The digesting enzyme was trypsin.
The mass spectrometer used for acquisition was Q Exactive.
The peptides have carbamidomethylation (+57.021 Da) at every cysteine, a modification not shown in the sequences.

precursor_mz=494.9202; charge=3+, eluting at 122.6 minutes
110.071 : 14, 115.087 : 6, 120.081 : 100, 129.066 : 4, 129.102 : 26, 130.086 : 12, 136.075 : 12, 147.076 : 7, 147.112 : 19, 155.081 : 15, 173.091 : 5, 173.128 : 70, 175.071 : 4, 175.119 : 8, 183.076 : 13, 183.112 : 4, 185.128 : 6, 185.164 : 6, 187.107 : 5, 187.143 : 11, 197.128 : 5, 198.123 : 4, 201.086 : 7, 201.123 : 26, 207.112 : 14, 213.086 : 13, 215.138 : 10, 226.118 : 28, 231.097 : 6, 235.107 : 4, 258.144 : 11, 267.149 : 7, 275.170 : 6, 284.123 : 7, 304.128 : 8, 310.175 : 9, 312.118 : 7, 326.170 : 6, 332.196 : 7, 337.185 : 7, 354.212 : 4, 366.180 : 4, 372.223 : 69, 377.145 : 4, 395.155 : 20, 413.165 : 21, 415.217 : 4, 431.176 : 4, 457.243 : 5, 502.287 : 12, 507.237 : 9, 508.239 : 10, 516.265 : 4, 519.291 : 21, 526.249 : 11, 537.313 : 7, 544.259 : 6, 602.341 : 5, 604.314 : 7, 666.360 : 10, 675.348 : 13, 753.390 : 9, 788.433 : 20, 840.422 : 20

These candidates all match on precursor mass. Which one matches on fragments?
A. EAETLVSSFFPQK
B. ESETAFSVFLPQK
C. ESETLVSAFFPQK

Answer: A

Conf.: secure
Fragment matches: 120.081: imm F; 129.102: y1-H2O; 130.086: y1-NH3; 147.076: internal SS-CO; 147.112: y1; 173.091: a2; 175.071: internal SS; 183.076: b2-H2O; 187.107: internal VS; 187.143: internal TL-CO; 197.128: internal TL-H2O; 198.123: internal PQ-CO; 201.086: b2; 207.112: internal SF-CO; 213.086: internal ET-H2O; 215.138: internal TL; 226.118: internal PQ; 231.097: internal ET; 235.107: internal SF; 258.144: y2-NH3; 275.170: y2; 312.118: b3-H2O; 354.212: y3-H2O; 372.223: y3; 413.165: b4-H2O; 415.217: internal AETL; 431.176: b4; 516.265: a5; 519.291: y4; 526.249: b5-H2O; 544.259: b5; 666.360: y5; 753.390: y6; 840.422: y7